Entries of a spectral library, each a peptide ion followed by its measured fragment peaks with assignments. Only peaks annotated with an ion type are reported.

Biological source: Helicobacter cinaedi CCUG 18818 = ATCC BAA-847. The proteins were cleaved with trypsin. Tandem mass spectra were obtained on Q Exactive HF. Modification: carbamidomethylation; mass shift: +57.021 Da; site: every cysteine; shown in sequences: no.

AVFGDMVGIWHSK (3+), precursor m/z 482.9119
104.053(13) (imm. M)
110.072(14) (imm. H)
120.081(92) (imm. F)
129.102(12) (y1-H2O)
143.118(100) (a2)
147.114(6) (y1)
159.092(6) (imm. W)
171.113(17) (b2)
205.097(13) (int(FG))
225.099(6) (int(HS))
234.146(14) (y2)
304.096(10) (int(GDM))
320.124(59) (int(FGD))
324.147(19) (int(WH))
353.198(12) (y3-H2O)
371.203(27) (y3)
539.274(9) (y4-H2O)
557.282(21) (y4)
709.367(8) (y6-H2O)
727.390(55) (y6)
826.452(20) (y7)
957.492(9) (y8)
How sure: 0.99

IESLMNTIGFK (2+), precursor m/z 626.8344
102.056(9) (imm. E)
104.054(7) (imm. M)
120.081(10) (imm. F)
129.102(27) (y1-H2O)
130.086(9) (y1-NH3)
147.113(29) (y1)
173.128(20) (int(SL-CO))
199.072(7) (int(ES-H2O))
201.124(7) (int(SL))
215.139(100) (a2)
216.099(8) (int(NT))
217.082(4) (int(ES))
243.134(62) (b2)
246.091(6) (int(MN))
294.183(10) (y2)
312.155(25) (b3-H2O)
329.130(8) (int(MNT-H2O))
330.165(20) (b3)
347.140(7) (int(MNT))
351.203(41) (y3)
464.287(28) (y4)
565.334(21) (y5)
662.356(5) (y6-NH3)
679.376(33) (y6)
793.391(5) (y7-NH3)
810.417(45) (y7)
923.505(12) (y8)
992.519(4) (y9-H2O)
993.510(5) (y9-NH3)
1010.531(79) (y9)
1121.568(10) (y10-H2O)
1139.572(22) (y10)
How sure: 0.99

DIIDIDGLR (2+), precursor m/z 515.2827
158.093(2) (y1-NH3)
171.114(1) (int(GL))
175.119(10) (y1)
201.123(100) (a2)
229.118(25) (b2)
286.141(1) (int(IDG))
328.201(3) (y3-NH3)
342.202(2) (b3)
345.224(37) (y3)
401.166(2) (int(DIDG))
443.226(3) (y4-NH3)
457.231(1) (b4)
460.251(10) (y4)
573.335(31) (y5)
688.362(48) (y6)
801.445(45) (y7)
How sure: 0.99